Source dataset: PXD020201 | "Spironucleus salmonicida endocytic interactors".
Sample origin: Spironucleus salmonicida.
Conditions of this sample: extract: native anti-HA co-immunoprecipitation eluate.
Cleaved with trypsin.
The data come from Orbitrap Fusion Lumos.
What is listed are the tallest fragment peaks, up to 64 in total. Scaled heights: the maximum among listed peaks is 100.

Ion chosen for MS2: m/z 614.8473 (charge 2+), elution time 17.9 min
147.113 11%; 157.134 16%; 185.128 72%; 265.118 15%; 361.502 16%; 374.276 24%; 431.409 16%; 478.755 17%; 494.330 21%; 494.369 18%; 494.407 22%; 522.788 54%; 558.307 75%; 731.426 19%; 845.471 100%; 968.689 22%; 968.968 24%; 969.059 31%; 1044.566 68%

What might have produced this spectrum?
IAAQNELDKVK
Chance of being right: 99%

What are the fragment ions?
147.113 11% y1; 157.134 16% a2; 185.128 72% b2; 265.118 15% ?; 361.502 16% ?; 374.276 24% y3; 431.409 16% ?; 478.755 17% y8-NH3^2+; 494.330 21% ?; 494.369 18% ?; 494.407 22% ?; 522.788 54% y9^2+; 558.307 75% y10^2+; 731.426 19% y6; 845.471 100% y7; 968.689 22% ?; 968.968 24% ?; 969.059 31% ?; 1044.566 68% y9

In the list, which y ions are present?
y1, y3, y6, y7, y9 and y10.

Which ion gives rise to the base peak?
At m/z 845.471 the ion is y7, which denotes the last 7 residues (NELDKVK), charge 1+.